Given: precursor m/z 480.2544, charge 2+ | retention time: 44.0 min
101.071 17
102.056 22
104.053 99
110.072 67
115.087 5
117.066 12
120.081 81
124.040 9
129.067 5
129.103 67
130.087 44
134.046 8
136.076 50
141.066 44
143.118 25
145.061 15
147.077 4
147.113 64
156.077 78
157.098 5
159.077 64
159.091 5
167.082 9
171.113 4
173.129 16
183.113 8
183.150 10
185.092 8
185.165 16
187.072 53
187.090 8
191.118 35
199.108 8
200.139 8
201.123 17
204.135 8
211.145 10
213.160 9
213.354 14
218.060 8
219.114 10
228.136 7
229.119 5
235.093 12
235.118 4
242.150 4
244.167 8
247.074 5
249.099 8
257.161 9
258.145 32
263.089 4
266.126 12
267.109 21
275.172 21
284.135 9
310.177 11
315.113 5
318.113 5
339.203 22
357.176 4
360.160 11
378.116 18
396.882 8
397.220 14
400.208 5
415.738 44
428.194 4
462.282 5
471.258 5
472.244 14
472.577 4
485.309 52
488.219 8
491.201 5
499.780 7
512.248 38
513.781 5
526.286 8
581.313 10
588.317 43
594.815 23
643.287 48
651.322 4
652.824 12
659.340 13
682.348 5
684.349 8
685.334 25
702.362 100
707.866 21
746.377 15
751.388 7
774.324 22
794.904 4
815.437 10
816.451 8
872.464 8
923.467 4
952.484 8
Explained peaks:
- 101.071: imm(Q)
- 117.066: a2
- 129.103: y1-H2O
- 130.087: y1-NH3
- 145.061: b2
- 147.113: y1
- 257.161: y2-H2O
- 258.145: b3
- 275.172: y2
- 315.113: internal NCP
- 339.203: internal PIQ
- 428.194: internal INCP
- 485.309: y4
- 588.317: y5
- 685.334: b7
- 702.362: y6
- 872.464: y8
Peptide candidates: {"SGINCPIQK": "99%"}
Calculated mass: 958.4906 Da
Explained intensity: 28%
From protein: NPC intracellular cholesterol transporter 2 (Npc2, Q9Z0J0)
Observed mass: 958.494 Da

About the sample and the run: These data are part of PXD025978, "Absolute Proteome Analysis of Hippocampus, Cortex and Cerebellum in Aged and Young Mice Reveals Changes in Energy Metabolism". The sample was prepared from Mus musculus. The sample: strain: C57BL/10J; extract: SDS lysate, MED FASP LysC and trypsin digest. The sample was digested using trypsin. The fragmentation method was HCD, and the measurements were made on Q Exactive HF.